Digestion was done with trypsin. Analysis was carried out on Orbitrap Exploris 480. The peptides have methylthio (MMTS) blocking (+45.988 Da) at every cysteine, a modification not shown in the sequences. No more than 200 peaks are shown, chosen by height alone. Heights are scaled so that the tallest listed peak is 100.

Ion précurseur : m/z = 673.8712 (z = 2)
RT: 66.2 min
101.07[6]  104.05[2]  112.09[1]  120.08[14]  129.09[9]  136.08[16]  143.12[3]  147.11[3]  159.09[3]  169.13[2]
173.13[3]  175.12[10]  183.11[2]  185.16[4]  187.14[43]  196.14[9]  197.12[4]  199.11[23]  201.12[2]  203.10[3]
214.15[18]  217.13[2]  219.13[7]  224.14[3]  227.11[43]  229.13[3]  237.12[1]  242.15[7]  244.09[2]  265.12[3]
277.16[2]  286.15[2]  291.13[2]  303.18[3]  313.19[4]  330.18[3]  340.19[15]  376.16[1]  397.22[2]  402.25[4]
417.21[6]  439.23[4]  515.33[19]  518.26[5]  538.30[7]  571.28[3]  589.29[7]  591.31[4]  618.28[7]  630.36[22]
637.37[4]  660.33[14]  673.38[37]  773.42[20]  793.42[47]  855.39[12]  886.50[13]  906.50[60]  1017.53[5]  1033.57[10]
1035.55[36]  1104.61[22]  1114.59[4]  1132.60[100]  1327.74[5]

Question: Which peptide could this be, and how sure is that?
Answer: TLPELYDLVQR - high, 99%

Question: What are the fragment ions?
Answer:
1132.60 y9
906.50 y7
793.42 y6
187.14 a2
1035.55 y8
630.36 y5
515.33 y4
136.08 immonium Y
340.19 int. LPE
175.12 y1
618.28 int. PELYD
101.07 immonium Q
1017.53 y8-H2O
1114.59 y9-H2O
402.25 y3
303.18 y2
286.15 y2-NH3
397.22 y6++
277.16 int. LY
112.09 immonium R-NH3